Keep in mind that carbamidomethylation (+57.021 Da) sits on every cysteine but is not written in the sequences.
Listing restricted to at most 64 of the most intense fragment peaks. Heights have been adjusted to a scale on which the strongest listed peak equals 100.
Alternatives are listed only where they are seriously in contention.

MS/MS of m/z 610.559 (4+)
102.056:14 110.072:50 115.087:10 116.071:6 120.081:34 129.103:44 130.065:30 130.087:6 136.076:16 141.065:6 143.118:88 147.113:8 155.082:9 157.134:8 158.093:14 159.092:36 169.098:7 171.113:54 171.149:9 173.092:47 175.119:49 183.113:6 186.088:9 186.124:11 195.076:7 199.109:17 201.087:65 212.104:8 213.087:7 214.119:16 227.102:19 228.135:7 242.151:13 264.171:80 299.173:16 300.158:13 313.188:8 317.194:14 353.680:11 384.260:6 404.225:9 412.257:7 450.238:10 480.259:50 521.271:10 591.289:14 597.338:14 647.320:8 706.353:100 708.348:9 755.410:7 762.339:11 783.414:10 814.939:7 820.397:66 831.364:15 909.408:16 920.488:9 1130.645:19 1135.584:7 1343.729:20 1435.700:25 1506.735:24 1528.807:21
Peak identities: 175.119 is y1+ +R; 317.194 is y3+ +AA; 480.259 is y4+ +Y; 706.353 is y6+ +PE; 353.680 is y6++; 820.397 is y7+ +N; 171.113 is b2+ +AV; 242.151 is b3+ +A; 299.173 is b4+ +G; 412.257 is b5+ +L; 920.488 is b9+; 1135.584 is b12+ +GSA; 1435.700 is b14+ +WN; 1506.735 is b15+ +A; 708.348 is b20+++; 158.093 is y1-NH3+; 591.289 is y5-H2O+; 143.118 is a2+; 384.260 is a5+; 186.088 is internal NA; 199.109 is internal PE-CO; 212.104 is internal NP; 227.102 is internal PE; 228.135 is internal IN; 102.056 is imm(E); 110.072 is imm(H); 136.076 is imm(Y); 159.092 is imm(W)
Likeliest peptide: AVAGLKENHGSAWNAINPEYAAR, probability 99%
Modifications: none; Elemental formula: C107H163N33O33; Monoisotopic mass: 2438.2091 Da; Explained intensity: 55%; Bond coverage: 13 of 22; Neutral mass: 2438.207 Da; Order not shown by the fragments: A1-V2, K6-H9, G10-A12, W13-N14, P18-E19

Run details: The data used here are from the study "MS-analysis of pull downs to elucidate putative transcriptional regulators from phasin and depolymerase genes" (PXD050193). The sample derives from Cupriavidus necator H16. Recorded for this sample: strain: Re2058/pCB113 (derived from H16); material: promoter pull-down eluate from crude protein extract; medium: mineral salts medium with canola oil and urea; treatment: promoter DNA pull-down. Digestion of the proteins employed trypsin. MS/MS acquired on Q Exactive HF. The peak lists were processed by MaxQuant, which moves fragments of known charge to their 1+ m/z.